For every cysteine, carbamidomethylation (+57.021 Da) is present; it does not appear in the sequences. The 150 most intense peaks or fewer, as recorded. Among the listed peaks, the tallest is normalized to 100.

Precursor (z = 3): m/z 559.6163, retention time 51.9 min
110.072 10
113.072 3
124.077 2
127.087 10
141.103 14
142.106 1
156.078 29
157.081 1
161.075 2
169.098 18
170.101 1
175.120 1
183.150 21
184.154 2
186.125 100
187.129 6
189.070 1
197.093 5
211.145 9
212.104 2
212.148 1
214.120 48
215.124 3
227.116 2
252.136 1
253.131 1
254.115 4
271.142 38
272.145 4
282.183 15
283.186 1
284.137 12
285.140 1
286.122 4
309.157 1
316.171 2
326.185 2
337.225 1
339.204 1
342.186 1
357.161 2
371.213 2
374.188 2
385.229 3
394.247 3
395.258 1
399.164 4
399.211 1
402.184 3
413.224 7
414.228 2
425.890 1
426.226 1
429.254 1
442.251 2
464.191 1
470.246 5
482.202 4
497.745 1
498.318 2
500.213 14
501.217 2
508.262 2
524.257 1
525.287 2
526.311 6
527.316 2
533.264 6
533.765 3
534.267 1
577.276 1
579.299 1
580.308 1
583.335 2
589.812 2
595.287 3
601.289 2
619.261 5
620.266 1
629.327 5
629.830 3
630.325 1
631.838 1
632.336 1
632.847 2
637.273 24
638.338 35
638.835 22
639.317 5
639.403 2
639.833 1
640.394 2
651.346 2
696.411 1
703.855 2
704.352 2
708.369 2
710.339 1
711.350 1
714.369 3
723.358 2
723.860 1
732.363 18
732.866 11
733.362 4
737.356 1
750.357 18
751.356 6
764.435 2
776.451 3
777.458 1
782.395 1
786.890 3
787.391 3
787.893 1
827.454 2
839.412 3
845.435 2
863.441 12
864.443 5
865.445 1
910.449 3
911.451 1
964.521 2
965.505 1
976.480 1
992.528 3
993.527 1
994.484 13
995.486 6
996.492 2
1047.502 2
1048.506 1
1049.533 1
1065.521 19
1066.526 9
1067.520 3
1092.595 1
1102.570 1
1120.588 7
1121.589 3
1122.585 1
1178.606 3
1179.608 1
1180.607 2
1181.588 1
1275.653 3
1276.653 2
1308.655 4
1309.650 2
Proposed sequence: NVGMPIAMLLHTDGAH - confident
Modifications: none
Monoisotopic mass: 1675.8174 Da
Mass error: +5.7 ppm
Backbone bonds with an ion: 14 of 15
From protein: Bifunctional methylenetetrahydrofolate dehydrogenase/cyclohydrolase, mitochondrial (MTHFD2, P13995)
Order not fixed by the main ion series: N1-V2
Interpreted peaks: 110.072 [immonium H], 156.078 [y(1)+], 157.081 [y(1)+ 13C], 161.075 [GM-CO internal], 183.150 [PI-CO internal], 184.154 [PI-CO internal 13C], 186.125 [a(2)+], 187.129 [a(2)+ 13C], 189.070 [GM internal], 197.093 [b(2)-NH3+], 211.145 [PI internal], 212.148 [PI internal 13C], 214.120 [b(2)+], 215.124 [b(2)+ 13C], 227.116 [y(2)+], 253.131 [b(3)-H2O+], 254.115 [b(3)-NH3+], 271.142 [b(3)+], 272.145 [b(3)+ 13C], 282.183 [PIA internal], 283.186 [PIA internal 13C], 284.137 [y(3)+], 285.140 [y(3)+ 13C], 286.122 [GMP internal], 316.171 [IAM internal], 342.186 [MPI internal], 374.188 [a(4)+], 399.164 [y(4)+], 399.211 [GMPI internal], 402.184 [b(4)+], 413.224 [MPIA internal], 414.228 [MPIA internal 13C], 429.254 [IAML internal], 497.745 [y(9)++], 500.213 [y(5)+], 501.217 [y(5)+ 13C], 524.257 [y(10)-H2O++], 526.311 [PIAML internal], 527.316 [PIAML internal 13C], 533.264 [y(10)++], 533.765 [y(10)++ 13C], 534.267 [y(10)++ 13C2], 589.812 [y(11)++], 619.261 [y(6)-H2O+], 620.266 [y(6)-H2O+ 13C], 629.327 [y(12)-H2O++], 629.830 [y(12)-H2O++ 13C], 637.273 [y(6)+], 638.338 [y(12)++], 638.835 [y(12)++ 13C], 703.855 [y(13)++], 704.352 [y(13)++ 13C], 723.358 [y(14)-H2O++], 723.860 [y(14)-H2O++ 13C], 732.363 [y(14)++], 732.866 [y(14)++ 13C], 733.362 [y(14)++ 13C2], 750.357 [y(7)+], 751.356 [y(7)+ 13C], 845.435 [y(8)-H2O+], 863.441 [y(8)+], 864.443 [y(8)+ 13C], 865.445 [y(8)+ 13C2], 976.480 [y(9)-H2O+], 994.484 [y(9)+], 995.486 [y(9)+ 13C], 996.492 [y(9)+ 13C2], 1047.502 [y(10)-H2O+], 1048.506 [y(10)-H2O+ 13C], 1065.521 [y(10)+], 1066.526 [y(10)+ 13C], 1178.606 [y(11)+], 1179.608 [y(11)+ 13C], 1275.653 [y(12)+], 1276.653 [y(12)+ 13C]

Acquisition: Organism(s): Homo sapiens. The fragments were produced by HCD.